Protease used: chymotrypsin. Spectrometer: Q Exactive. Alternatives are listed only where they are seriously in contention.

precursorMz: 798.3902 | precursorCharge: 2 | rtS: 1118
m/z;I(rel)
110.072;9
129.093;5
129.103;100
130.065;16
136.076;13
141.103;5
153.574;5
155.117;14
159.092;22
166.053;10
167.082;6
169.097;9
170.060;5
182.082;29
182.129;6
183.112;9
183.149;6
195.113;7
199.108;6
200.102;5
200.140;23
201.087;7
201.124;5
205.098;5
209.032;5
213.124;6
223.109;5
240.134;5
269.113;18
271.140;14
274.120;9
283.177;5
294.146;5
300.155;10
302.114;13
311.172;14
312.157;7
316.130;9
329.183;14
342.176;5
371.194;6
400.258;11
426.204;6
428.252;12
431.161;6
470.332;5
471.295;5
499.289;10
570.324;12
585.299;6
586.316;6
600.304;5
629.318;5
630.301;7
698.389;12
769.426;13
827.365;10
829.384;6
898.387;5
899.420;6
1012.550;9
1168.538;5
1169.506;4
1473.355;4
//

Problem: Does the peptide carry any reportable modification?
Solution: None to report.

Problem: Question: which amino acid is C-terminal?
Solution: It is tyrosine (Y).

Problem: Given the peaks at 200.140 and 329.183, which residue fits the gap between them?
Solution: A difference of 129.043 is observed; it matches glutamate (E), residue mass 129.043.

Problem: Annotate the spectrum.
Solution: imm(Y) (136.076); imm(W) (159.092); y1+ (182.082); b2-H2O+ (182.129); b2-NH3+ (183.112); b2+ (200.140); y2+ (269.113); internal AAQ (271.140); internal AEV (300.155); b3-H2O+ (311.172); b3-NH3+ (312.157); b3+ (329.183); internal AAQA (342.176); internal AEVA (371.194); a4+ (400.258); b4+ (428.252); internal DWE (431.161); a5+ (471.295); b5+ (499.289); b6+ (570.324); b7+ (698.389); b8+ (769.426); y6+ (827.365); y7+ (898.387); b10+ (1012.550); y10+ (1168.538)

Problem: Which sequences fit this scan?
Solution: {"KAEVAAQAKDWESY": "secure"}

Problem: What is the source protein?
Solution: Lipoprotein LPP20-like domain-containing protein (NITMOv2_3175, A0A0K2GFE9), residues 74 to 87.

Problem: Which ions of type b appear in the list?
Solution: b2, b3, b4, b5, b6, b7, b8 and b10.